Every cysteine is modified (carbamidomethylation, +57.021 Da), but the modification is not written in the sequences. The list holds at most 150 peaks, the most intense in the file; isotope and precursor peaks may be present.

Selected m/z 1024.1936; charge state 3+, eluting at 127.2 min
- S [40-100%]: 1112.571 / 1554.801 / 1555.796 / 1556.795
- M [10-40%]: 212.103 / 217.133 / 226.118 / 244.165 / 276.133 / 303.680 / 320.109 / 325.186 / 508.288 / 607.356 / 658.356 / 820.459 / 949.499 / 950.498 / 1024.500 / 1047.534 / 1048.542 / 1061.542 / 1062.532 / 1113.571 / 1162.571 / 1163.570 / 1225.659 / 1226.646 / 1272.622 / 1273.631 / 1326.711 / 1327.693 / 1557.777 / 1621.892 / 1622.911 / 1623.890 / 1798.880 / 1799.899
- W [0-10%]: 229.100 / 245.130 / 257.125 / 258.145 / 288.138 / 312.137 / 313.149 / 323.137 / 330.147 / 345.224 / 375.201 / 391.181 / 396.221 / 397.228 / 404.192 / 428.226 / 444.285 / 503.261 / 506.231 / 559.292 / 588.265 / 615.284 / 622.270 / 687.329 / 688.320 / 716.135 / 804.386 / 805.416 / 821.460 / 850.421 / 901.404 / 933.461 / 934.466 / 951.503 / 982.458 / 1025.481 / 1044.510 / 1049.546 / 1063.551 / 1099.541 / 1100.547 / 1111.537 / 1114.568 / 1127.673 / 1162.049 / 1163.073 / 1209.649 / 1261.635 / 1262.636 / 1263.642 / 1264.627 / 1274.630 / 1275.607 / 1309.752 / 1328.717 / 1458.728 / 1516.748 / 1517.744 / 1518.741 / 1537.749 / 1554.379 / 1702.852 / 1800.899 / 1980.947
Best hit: KEIGMVFQQPNPFPMTIYENVVYGLR (99%)
Theoretical neutral mass: 3069.5456 Da | Explained intensity: 60% | Bonds covered: 15 of 25 | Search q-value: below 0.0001 | Stretches of unproven order: K1-E2, I3-M5, P10-N11, P12-F13, P14-M15, N20-V21, G24-R26
Fragment ions:
y13 M+1	1555.796
y13	1554.801
y9	1112.571
y13 M+2	1556.795
QP internal	226.118
y9 M+1	1113.571
PN internal	212.103
b9	1061.542
y10	1225.659
y11	1326.711
b6	658.356
y8	949.499
b22-NH3²⁺	1273.631
PF-CO internal	217.133
y7	820.459
FQ internal	276.133
b11	1272.622
y4	508.288
y5	607.356
y8 M+1	950.498
b13	1516.748
PMT-H2O internal	312.137
b13 M+1	1517.744
b5	559.292
y9 M+2	1114.568
QQ internal	257.125
FQQ internal	404.192
b7	805.416
PMT internal	330.147
y13-NH3	1537.749
y3	345.224
y8 M+2	951.503
y7 M+1	821.460
PM internal	229.100
b9-NH3	1044.510
GMV internal	288.138
b13 M+2	1518.741
VFQ internal	375.201
b2	258.145
VFQQ internal	503.261
PF internal	245.130

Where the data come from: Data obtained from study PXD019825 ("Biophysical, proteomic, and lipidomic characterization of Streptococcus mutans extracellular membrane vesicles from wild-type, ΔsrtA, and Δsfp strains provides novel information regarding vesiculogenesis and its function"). The sample is from Streptococcus mutans serotype C. Sample conditions: material: cytoplasmic membrane; medium: Terleckyj defined medium; genotype: wild type. The proteins were cleaved with trypsin. The instrument used was Q Exactive HF.